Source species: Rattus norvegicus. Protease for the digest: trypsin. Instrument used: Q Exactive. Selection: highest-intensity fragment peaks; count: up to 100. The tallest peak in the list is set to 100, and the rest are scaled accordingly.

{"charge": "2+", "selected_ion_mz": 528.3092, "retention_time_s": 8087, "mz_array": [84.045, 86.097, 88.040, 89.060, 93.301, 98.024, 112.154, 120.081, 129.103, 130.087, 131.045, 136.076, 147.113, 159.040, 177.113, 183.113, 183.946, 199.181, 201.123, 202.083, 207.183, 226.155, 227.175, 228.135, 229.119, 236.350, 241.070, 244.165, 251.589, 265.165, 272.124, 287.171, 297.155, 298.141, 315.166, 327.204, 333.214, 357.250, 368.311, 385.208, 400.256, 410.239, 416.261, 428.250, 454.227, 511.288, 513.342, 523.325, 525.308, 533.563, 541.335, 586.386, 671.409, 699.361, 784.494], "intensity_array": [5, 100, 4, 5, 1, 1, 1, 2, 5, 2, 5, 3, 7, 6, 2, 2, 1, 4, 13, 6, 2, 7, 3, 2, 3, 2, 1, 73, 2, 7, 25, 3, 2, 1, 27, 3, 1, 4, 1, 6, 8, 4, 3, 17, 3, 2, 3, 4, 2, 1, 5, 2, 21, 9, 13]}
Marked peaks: {"147.113": "y1 +K", "244.165": "y2 +P", "357.250": "y3 +I", "671.409": "y6 +SNL", "784.494": "y7 +L", "159.040": "b1 +[+43.0058]-D", "272.124": "b2 +I", "385.208": "b3 +L", "699.361": "b6 +SNL", "129.103": "y1-H2O", "130.087": "y1-NH3", "226.155": "y2-H2O", "327.204": "y6-H2O++", "454.227": "b4-H2O", "131.045": "a1", "183.113": "int. LS-H2O", "199.181": "int. IL-CO", "201.123": "int. LS", "202.083": "int. SN", "227.175": "int. IL", "228.135": "int. NL", "297.155": "int. LSN-H2O", "315.166": "int. LSN", "428.250": "int. ILSN", "86.097": "imm L/I", "88.040": "imm D"}
Peptide: [+43.0058]-DILSNLIPK, good
Mods: carbamylation on the N-terminus; Molecular formula: C47H82N12O15; Explained intensity: 82%; Cleavages seen: 6 of 8; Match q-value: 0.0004; Stretches of unproven order: S4-L6